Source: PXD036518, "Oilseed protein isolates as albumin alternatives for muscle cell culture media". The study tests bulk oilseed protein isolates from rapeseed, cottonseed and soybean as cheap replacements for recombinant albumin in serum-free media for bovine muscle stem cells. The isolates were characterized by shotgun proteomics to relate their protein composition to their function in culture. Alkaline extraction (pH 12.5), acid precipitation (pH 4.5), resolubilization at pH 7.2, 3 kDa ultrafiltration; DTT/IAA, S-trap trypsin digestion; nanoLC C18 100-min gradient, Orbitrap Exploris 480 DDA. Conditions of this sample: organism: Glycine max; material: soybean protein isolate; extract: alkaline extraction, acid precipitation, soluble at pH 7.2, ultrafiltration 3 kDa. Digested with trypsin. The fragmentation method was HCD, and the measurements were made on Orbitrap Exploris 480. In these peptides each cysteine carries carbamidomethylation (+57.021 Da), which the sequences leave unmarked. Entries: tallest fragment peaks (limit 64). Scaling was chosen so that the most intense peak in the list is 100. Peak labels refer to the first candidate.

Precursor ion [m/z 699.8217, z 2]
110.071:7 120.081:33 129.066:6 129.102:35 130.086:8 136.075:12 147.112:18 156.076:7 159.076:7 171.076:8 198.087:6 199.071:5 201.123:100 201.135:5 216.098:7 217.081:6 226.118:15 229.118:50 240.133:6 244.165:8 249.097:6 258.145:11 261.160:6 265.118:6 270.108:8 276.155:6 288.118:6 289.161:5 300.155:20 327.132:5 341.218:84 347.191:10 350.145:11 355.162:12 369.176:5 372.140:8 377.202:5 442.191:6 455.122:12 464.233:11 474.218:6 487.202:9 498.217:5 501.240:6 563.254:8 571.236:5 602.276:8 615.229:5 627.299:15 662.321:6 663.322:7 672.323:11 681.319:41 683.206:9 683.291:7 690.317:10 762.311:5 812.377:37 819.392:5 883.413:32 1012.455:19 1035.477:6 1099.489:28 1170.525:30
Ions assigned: 147.112 -> y1, 276.155 -> y2, 377.202 -> y3, 464.233 -> y4, 627.299 -> y5, 812.377 -> y7, 883.413 -> y8, 1012.455 -> y9, 1099.489 -> y10, 1170.525 -> y11, 229.118 -> b2, 300.155 -> b3, 129.102 -> y1-H2O, 130.086 -> y1-NH3, 258.145 -> y2-H2O, 369.176 -> b4-H2O, 498.217 -> b5-H2O, 201.123 -> a2, 129.066 -> int AG, 159.076 -> int AS, 199.071 -> int SE-H2O, 217.081 -> int SE, 270.108 -> int ASE-H2O, 288.118 -> int ASE, 136.075 -> Y immonium
Interpretation: DIASEAGQYSTEK
Certainty: 99%
PTMs: none; Theoretical neutral mass: 1397.6311 Da; Intensity explained: 53%; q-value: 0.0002; Neutral mass: 1397.629 Da; Specificity: one end was not made by the enzyme; Order taken from the database: D1-I2, G7-Q8